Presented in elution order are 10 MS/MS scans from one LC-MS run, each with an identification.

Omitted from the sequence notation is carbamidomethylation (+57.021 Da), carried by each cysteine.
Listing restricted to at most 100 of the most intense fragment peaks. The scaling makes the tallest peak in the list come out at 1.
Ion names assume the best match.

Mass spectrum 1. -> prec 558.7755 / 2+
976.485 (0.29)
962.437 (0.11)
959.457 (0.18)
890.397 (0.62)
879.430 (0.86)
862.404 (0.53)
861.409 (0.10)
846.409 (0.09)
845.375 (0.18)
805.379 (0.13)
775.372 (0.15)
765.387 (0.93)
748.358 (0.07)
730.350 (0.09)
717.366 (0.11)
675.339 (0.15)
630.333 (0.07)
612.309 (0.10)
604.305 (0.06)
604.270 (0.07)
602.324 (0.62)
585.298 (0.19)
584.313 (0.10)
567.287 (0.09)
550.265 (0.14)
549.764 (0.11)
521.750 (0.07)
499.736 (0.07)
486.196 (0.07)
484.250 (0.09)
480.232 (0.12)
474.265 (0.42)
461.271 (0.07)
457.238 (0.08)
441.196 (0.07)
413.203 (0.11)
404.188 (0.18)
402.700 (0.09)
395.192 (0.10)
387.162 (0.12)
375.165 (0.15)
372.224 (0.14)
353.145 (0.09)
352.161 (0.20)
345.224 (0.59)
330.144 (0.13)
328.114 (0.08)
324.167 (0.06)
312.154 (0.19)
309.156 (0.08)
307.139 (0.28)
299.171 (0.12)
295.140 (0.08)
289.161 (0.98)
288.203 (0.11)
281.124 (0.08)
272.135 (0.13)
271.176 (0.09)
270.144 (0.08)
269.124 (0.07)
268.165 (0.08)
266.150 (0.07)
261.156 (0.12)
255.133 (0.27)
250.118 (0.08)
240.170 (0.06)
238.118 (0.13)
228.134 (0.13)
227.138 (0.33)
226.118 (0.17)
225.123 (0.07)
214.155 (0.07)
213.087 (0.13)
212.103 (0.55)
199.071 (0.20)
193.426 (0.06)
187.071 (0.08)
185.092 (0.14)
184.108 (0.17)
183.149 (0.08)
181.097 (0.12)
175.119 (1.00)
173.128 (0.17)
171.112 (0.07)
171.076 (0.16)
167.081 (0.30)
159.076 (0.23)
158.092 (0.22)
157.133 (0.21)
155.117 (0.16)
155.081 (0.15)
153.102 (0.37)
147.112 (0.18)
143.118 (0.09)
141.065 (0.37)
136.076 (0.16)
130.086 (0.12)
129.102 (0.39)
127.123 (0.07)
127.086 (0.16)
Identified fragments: imm(Y) 136.076, b2 141.065, y1-NH3 158.092, y1 175.119, b3 238.118, GPN internal 269.124, y2-NH3 271.176, y2 288.203, a4 324.167, y3 345.224, b4 352.161, PNY internal 375.165, y4-NH3 457.238, y4 474.265, y8-NH3^2+ 480.232, parent-H2O^2+ 549.764, parent-NH3^2+ 550.265, y5-H2O 584.313, y5-NH3 585.298, y5 602.324, y6-NH3 748.358, y6 765.387, y7-NH3 862.404, y7 879.430, y8-NH3 959.457, y8 976.485
Call: [+26.0157]-GGPNYQEGLR
Confidence: 90%
Modifications: an acetaldehyde adduct on the N-terminus | Theoretical neutral mass: 1115.5360 Da | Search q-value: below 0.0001 | Species: Homo sapiens | Observed mass: 1115.536 Da | Stretches of unproven order: G1-G2

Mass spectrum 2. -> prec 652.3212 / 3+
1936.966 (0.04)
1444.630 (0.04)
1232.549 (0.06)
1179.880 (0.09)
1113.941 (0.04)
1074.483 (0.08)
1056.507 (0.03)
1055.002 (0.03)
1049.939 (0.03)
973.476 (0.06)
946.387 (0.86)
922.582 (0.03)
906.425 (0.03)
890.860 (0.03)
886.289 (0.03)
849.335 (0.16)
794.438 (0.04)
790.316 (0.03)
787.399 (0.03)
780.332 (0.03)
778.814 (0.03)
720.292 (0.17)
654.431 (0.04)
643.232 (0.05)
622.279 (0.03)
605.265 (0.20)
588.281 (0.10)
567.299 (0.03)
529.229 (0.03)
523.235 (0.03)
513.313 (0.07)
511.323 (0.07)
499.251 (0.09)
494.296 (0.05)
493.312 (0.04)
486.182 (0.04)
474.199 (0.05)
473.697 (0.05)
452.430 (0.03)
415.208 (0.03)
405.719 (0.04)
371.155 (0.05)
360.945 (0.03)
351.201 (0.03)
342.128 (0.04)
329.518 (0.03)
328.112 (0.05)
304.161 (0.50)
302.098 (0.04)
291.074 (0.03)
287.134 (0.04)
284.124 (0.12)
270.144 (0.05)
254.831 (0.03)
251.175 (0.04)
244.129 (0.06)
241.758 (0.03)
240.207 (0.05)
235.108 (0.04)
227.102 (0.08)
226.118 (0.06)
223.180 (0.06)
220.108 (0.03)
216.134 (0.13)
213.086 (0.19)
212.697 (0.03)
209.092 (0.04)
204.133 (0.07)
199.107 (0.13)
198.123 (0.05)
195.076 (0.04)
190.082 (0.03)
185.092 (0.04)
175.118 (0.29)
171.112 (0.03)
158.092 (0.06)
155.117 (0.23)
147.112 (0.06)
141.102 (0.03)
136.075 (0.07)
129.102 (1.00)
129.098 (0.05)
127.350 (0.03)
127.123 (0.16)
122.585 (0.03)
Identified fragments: a1 127.123, b1 155.117, y1-NH3 158.092, y1 175.118, DP-CO internal 185.092, SK-H2O internal 198.123, PE-CO internal 199.107, PE-H2O internal 209.092, DP internal 213.086, SK internal 216.134, PE internal 227.102, a2 240.207, KD internal 244.129, b2-NH3 251.175, PDA internal 284.124, y2-NH3 287.134, y2 304.161, DPD internal 328.112, PED internal 342.128, PDAS internal 371.155, y7^2+ 473.697, y7^2+ M+1 474.199, b4-H2O 493.312, b4-NH3 494.296, PDASK internal 499.251, b4 511.323, y8-NH3^2+ 529.229, y4 605.265, PEDWD internal 643.232, y5 720.292, y13^2+ 780.332, b7 794.438, y6 849.335, y7 946.387, y8 1074.483, y10 1232.549, y12 1444.630
Call: [+26.0157]-KIKDPDASKPEDWDER
Confidence: 85%
Modifications: an acetaldehyde adduct on the N-terminus | Theoretical neutral mass: 1953.9432 Da | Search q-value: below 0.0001 | Species: Homo sapiens | Observed mass: 1953.942 Da | Stretches of unproven order: I2-K3, P5-D6, W13-D14

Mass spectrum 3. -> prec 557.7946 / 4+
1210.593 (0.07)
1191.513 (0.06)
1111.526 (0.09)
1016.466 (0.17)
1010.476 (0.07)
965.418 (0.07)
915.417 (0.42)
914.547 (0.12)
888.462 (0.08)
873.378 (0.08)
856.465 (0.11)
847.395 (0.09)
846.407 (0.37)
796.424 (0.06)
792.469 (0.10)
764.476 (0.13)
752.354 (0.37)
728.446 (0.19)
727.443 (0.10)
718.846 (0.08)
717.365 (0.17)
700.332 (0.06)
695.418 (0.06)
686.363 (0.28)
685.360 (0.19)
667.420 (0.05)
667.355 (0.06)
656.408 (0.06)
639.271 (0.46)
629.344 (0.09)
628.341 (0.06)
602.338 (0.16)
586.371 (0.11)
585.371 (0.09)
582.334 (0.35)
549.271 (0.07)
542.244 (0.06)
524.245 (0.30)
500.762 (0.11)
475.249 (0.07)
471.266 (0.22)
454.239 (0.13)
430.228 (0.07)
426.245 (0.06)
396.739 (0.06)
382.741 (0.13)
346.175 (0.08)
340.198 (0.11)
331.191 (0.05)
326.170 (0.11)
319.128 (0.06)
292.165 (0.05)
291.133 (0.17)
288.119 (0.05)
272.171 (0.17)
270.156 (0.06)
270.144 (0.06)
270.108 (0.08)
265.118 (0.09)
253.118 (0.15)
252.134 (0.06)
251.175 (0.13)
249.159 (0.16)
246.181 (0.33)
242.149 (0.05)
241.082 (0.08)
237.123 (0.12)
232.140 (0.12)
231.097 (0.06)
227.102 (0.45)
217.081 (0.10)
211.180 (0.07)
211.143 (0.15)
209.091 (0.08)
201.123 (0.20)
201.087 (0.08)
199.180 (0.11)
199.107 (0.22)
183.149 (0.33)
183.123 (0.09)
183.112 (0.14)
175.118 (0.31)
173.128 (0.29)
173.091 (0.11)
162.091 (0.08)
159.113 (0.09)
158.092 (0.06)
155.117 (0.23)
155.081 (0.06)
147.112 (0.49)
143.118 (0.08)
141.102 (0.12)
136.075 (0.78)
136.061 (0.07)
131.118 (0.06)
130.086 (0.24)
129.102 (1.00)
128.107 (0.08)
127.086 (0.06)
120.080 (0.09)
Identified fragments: y1-H2O 129.102, y1-NH3 130.086, imm(Y) 136.075, y1 147.112, b1 183.123, y2 246.181, b2 270.156, PEV internal 326.170, b6-H2O^2+ 331.191, b6^2+ 340.198, b7^2+ 396.739, a4 426.245, b4 454.239, y4 475.249, PEVTD internal 542.244, b5 582.334, b12^2+ 667.355, y12^2+ 718.846, a7 764.476, b7 792.469, y8 1010.476, y9 1111.526, y10 1210.593
Call: [+26.0157]-RSPSKPLPEVTDEYKNDVK
Confidence: 85%
Modifications: an acetaldehyde adduct on the N-terminus | Theoretical neutral mass: 2227.1485 Da | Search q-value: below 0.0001 | Species: Homo sapiens | Observed mass: 2227.149 Da | Stretches of unproven order: P3-S4, P8-E9, E13-K15, N16-D17

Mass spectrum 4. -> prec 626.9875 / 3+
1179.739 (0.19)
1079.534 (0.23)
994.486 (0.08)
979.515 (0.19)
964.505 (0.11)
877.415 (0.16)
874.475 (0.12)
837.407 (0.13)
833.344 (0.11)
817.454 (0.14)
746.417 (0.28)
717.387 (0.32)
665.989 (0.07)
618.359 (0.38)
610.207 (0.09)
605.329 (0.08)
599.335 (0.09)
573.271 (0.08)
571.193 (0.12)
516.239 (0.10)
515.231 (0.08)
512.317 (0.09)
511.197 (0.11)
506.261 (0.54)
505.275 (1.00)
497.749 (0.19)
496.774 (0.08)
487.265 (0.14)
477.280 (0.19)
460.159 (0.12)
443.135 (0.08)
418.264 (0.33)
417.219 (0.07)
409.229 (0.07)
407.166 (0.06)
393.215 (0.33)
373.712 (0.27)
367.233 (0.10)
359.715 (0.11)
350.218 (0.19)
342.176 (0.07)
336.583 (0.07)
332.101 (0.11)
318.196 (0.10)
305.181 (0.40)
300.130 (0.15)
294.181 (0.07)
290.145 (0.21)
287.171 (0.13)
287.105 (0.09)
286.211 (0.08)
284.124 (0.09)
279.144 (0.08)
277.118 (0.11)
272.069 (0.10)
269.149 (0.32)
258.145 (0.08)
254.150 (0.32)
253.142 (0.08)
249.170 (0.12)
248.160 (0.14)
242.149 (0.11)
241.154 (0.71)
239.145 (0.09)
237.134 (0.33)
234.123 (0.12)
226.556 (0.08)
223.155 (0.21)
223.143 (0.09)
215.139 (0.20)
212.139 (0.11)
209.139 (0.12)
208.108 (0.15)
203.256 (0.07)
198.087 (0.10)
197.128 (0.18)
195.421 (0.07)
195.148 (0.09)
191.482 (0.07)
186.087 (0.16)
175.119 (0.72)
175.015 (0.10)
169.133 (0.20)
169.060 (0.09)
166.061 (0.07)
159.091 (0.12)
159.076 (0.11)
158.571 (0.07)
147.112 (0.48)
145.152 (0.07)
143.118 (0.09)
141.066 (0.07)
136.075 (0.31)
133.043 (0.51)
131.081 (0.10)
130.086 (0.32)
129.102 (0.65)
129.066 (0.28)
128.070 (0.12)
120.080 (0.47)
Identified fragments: a1 128.070, y1-H2O 129.102, y1-NH3 130.086, imm(C(cam)) 133.043, y1 147.112, a2 241.154, y2 248.160, b4^2+ 253.142, b2 269.149, y3-H2O 287.171, GNQ internal 300.130, y3 305.181, CGN internal 332.101, IVH internal 350.218, b6^2+ 373.712, b7^2+ 409.229, y4 418.264, QCGN internal 460.159, a4 477.280, b4-H2O 487.265, b4 505.275, b10-NH3^2+ 573.271, b5 618.359, y7 717.387, b6 746.417, b7 817.454, b8 874.475, y8 877.415
Call: [+26.0157]-EIVHIQAGQCGNQIGTK
Confidence: 90%
Modifications: an acetaldehyde adduct on the N-terminus | Theoretical neutral mass: 1877.9418 Da | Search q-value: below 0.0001 | Species: Homo sapiens | Observed mass: 1877.941 Da | Stretches of unproven order: E1-I2, V3-H4, G11-Q13

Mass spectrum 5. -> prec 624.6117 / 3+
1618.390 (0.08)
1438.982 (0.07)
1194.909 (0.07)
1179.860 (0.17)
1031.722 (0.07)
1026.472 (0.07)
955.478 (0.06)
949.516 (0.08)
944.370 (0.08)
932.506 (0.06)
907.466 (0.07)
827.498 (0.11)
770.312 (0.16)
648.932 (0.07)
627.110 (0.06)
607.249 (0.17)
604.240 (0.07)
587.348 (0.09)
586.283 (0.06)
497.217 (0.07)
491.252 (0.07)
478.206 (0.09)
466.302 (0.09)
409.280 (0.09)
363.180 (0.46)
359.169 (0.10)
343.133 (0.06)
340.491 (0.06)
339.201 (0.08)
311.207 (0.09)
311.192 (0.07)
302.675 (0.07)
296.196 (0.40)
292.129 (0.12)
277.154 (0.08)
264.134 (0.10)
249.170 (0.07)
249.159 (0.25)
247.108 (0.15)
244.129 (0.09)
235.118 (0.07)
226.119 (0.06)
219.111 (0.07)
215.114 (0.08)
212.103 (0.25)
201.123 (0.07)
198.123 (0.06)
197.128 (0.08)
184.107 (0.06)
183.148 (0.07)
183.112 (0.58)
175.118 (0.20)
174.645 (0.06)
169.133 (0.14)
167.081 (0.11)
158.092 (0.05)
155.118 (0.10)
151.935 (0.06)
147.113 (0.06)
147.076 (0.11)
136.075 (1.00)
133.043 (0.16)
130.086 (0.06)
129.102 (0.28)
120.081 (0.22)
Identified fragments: imm(C(cam)) 133.043, imm(Y) 136.075, a2 155.118, y1-NH3 158.092, y1 175.118, b2 183.112, y2-NH3 215.114, b3 296.196, y3 363.180, b4 409.280, b5 466.302, y4 478.206, y5 607.249, y6 770.312, y8 944.370
Call: [+26.0157]-VGLIGSCTNSSYEDMGR
Confidence: 90%
Modifications: an acetaldehyde adduct on the N-terminus | Theoretical neutral mass: 1870.8189 Da | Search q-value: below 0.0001 | Species: Homo sapiens | Observed mass: 1870.813 Da | Stretches of unproven order: V1-G2, S6-N9, M15-G16

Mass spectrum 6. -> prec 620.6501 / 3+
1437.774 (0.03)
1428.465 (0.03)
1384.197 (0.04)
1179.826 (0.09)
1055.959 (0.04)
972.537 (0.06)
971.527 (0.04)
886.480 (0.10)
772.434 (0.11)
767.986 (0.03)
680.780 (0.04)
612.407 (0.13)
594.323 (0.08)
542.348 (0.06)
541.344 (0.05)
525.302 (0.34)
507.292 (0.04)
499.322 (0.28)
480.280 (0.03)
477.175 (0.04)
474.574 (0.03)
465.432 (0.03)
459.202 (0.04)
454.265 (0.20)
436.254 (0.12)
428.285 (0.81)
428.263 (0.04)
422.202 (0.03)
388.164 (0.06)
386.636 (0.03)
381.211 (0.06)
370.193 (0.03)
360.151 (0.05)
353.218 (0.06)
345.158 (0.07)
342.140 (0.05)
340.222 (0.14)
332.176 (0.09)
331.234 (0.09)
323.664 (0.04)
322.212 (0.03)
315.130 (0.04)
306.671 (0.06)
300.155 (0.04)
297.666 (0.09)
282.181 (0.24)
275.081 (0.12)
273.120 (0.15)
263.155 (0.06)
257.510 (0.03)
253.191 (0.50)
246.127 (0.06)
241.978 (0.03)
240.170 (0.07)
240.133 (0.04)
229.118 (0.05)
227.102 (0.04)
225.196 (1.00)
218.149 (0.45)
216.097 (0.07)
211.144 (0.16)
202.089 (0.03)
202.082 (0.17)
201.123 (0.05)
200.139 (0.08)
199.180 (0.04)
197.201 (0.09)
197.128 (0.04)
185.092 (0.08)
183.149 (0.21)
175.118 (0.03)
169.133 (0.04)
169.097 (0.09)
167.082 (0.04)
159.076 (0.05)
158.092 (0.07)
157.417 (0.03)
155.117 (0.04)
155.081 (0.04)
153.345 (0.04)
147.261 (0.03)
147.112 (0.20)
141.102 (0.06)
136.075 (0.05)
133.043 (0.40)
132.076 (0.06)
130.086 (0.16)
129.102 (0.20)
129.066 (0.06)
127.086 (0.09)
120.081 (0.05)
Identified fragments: y1-H2O 129.102, y1-NH3 130.086, imm(C(cam)) 133.043, AP-CO internal 141.102, y1 147.112, AS internal 159.076, AP internal 169.097, PL-CO internal 183.149, y2-H2O 200.139, y2-NH3 201.123, SN internal 202.082, PL internal 211.144, TN internal 216.097, y2 218.149, a2 225.196, b2 253.191, SNA internal 273.120, NC internal 275.081, LAP internal 282.181, b3-H2O 322.212, y3 331.234, b3 340.222, CLA internal 345.158, APLA internal 353.218, SNAS internal 360.151, NCL internal 388.164, y4 428.285, b4-H2O 436.254, b4 454.265, NCLA internal 459.202, CTTN internal 477.175, y5 499.322, b5-H2O 507.292, b5 525.302, b6-H2O 594.323, y6 612.407, y7 772.434, y8 886.480
Call: [+26.0157]-IISNASCTTNCLAPLAK
Confidence: 90%
Modifications: an acetaldehyde adduct on the N-terminus | Theoretical neutral mass: 1858.9281 Da | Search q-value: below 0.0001 | Species: Homo sapiens | Observed mass: 1858.928 Da | Stretches of unproven order: I1-I2, S6-T9

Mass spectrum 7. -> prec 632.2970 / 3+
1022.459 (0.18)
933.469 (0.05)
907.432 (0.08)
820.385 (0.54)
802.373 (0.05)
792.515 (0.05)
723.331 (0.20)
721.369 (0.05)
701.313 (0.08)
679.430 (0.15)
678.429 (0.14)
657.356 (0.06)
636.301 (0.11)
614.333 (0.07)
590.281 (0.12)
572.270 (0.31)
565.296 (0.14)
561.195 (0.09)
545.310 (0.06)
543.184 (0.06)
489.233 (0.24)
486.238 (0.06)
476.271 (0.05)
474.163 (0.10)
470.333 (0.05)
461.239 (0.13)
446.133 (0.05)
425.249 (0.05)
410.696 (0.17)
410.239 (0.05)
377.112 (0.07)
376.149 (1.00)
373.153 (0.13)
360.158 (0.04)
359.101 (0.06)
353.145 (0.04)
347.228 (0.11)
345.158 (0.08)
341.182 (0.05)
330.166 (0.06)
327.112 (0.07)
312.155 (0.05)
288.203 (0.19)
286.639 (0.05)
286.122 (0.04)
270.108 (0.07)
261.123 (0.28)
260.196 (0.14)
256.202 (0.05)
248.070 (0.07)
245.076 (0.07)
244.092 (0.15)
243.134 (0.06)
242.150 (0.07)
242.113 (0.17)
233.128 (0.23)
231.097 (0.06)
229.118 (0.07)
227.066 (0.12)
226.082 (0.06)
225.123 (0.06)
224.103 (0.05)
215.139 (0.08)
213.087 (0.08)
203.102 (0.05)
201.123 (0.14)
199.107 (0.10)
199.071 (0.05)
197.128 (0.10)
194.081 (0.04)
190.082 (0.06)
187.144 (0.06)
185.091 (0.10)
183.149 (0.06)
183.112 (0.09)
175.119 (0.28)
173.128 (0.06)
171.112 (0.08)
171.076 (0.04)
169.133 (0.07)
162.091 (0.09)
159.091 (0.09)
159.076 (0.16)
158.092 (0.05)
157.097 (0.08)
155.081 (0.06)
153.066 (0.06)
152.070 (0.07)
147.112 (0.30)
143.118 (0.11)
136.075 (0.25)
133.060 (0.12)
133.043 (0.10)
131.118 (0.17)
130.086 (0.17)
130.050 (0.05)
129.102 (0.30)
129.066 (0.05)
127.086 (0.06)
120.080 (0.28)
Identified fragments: y1-H2O 129.102, y1-NH3 130.086, imm(C(cam)) 133.043, imm(Y) 136.075, y1 147.112, a1 162.091, a2 233.128, y2 260.196, b2 261.123, DLT-H2O internal 312.155, DLT internal 330.166, y3 347.228, SCE-H2O internal 359.101, b3 376.149, SCE internal 377.112, y7^2+ 410.696, a4 461.239, PSCE internal 474.163, y4 476.271, b4 489.233, PSCES internal 561.195, b5-H2O 572.270, b5 590.281, y5 636.301, b6-H2O 701.313, y6 723.331, y7-H2O 802.373, y7 820.385, y8 933.469
Call: [+26.0157]-YADLTEDQLPSCESLK
Confidence: 90%
Modifications: an acetaldehyde adduct on the N-terminus | Theoretical neutral mass: 1893.8666 Da | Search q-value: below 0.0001 | Species: Homo sapiens | Observed mass: 1893.869 Da | Stretches of unproven order: Y1-A2, E6-Q8

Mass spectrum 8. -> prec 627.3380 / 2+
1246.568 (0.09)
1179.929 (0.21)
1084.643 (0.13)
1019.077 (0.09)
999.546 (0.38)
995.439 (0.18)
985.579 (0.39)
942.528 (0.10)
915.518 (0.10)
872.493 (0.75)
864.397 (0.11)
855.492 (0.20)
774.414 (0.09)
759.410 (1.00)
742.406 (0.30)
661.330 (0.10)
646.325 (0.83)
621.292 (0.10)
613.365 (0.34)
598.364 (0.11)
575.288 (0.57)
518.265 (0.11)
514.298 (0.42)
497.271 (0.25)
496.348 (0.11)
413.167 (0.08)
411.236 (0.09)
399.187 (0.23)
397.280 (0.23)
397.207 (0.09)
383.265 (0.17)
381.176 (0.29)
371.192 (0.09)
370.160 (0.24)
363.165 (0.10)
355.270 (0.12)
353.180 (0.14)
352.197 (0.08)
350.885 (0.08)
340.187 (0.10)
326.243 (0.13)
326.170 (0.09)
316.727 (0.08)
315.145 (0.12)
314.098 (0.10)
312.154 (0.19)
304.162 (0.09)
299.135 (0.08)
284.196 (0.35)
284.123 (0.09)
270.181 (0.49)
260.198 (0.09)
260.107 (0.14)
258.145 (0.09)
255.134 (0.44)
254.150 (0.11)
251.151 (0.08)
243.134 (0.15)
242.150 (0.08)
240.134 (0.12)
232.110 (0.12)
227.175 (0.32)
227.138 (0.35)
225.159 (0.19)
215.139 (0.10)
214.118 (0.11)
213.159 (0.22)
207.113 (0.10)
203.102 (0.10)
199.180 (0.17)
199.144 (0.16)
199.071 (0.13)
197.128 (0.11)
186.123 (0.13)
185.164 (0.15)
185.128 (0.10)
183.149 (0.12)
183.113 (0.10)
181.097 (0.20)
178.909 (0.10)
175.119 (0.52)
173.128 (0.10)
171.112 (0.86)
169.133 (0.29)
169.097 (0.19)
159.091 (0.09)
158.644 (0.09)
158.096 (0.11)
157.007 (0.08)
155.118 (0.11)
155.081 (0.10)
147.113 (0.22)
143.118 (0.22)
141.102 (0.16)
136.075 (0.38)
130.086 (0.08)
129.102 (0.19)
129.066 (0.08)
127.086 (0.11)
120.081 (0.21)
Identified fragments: y1 175.119, a2 227.138, GSL-H2O internal 240.134, b2 255.134, GSL internal 258.145, y2 304.162, b3 312.154, EVP internal 326.170, PLE internal 340.187, a4 371.192, b4-H2O 381.176, b4 399.187, y4-NH3 497.271, y4 514.298, y5 613.365, y6 742.406, y7 855.492, y8 942.528, y9 999.546
Call: [+26.0157]-IDGSLEVPLER
Confidence: 85%
Modifications: an acetaldehyde adduct on the N-terminus | Theoretical neutral mass: 1252.6663 Da | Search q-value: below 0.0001 | Species: Homo sapiens | Observed mass: 1252.661 Da | Stretches of unproven order: I1-D2, P8-L9

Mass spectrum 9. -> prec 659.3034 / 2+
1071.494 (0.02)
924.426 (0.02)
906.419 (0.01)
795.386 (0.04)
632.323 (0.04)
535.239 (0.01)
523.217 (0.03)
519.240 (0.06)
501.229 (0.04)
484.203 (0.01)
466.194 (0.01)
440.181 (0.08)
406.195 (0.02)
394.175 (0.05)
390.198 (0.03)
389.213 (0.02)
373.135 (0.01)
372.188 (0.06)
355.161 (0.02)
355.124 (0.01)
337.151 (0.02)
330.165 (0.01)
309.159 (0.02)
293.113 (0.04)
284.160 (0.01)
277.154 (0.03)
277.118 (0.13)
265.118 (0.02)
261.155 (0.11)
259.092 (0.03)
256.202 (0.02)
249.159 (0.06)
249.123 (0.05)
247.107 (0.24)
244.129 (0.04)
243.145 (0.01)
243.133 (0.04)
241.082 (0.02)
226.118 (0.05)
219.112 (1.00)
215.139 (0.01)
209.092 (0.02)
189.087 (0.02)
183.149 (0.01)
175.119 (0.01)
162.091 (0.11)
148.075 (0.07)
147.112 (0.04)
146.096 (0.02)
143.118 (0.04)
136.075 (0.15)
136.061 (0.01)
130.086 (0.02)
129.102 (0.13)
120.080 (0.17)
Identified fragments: imm(F) 120.080, y1-H2O 129.102, y1-NH3 130.086, imm(Y) 136.075, y1 147.112, IE-CO internal 215.139, a2 219.112, EE-H2O internal 241.082, IE internal 243.133, y2-H2O 243.145, y2-NH3 244.129, b2 247.107, FE-CO internal 249.123, YI-CO internal 249.159, EE internal 259.092, y2 261.155, EY-CO internal 265.118, FE internal 277.118, YI internal 277.154, EY internal 293.113, EEN-H2O internal 355.124, y3-H2O 372.188, EEN internal 373.135, y3 390.198, b3 394.175, EYI internal 406.195, YFE internal 440.181, y4-H2O 501.229, y4 519.240, b4 523.217, EYIE internal 535.239, y5 632.323, y6 795.386, y7-H2O 906.419, y7 924.426, y8 1071.494
Call: [+26.0157]-GYFEYIEENK
Confidence: 90%
Modifications: an acetaldehyde adduct on the N-terminus | Theoretical neutral mass: 1316.5925 Da | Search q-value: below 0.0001 | Species: Homo sapiens | Observed mass: 1316.592 Da | Stretches of unproven order: G1-Y2

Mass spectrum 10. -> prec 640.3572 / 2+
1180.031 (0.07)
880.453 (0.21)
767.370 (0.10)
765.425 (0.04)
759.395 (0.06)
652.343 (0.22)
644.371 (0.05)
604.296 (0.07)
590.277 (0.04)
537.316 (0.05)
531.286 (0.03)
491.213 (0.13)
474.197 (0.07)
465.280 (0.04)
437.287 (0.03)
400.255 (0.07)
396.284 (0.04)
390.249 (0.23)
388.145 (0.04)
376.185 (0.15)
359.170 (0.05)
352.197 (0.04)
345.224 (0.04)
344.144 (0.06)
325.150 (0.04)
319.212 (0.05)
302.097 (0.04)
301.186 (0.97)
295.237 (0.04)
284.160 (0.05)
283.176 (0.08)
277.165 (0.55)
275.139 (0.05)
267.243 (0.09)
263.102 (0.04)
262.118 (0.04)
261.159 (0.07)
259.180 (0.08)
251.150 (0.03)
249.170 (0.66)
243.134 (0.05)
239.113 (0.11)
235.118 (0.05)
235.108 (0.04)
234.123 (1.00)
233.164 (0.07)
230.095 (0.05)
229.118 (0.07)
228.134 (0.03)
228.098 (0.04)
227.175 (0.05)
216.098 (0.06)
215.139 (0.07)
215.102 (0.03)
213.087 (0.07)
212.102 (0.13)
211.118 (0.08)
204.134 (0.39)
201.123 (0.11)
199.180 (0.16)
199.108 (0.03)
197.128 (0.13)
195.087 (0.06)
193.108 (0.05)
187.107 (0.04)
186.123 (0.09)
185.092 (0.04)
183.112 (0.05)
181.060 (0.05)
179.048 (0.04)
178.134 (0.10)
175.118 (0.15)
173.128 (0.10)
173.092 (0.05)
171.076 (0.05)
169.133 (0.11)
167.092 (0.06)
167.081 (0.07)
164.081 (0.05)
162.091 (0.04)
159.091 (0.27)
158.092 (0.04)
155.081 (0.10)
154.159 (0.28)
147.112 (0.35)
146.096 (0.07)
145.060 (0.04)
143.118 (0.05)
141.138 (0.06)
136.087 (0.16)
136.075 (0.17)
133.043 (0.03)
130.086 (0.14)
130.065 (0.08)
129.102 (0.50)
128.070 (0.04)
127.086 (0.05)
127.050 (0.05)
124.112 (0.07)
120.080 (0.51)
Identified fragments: imm(F) 120.080, y1-H2O 129.102, y1-NH3 130.086, y1 147.112, y2-H2O 186.123, y2-NH3 187.107, y2 204.134, a2 249.170, b2 277.165, y3-H2O 283.176, y3-NH3 284.160, y3 301.186, DID internal 344.144, LFD internal 376.185, b3 390.249, y4 400.255, FDID internal 491.213, b4 537.316, b5 652.343, b6 765.425, b7 880.453
Call: [+26.0157]-IHLFDIDVPGK
Confidence: 90%
Modifications: an acetaldehyde adduct on the N-terminus | Theoretical neutral mass: 1278.6972 Da | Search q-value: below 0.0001 | Species: Homo sapiens | Observed mass: 1278.700 Da | Stretches of unproven order: I1-H2

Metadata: Sample species: Homo sapiens. OCI-AML5 cells treated with DMSO or 8 µM S656 for 5 h, lysed in Triton X-100 buffer, trypsin digested; Q Exactive HF with FAIMS stepping six compensation voltages, m/z 540-661 window; PEAKS X Pro and DEP analysis. Experimental condition: strain: OCI-AML5; material: cells. Protease for the digest: trypsin. MS2 spectra: HCD, acquired on Q Exactive HF.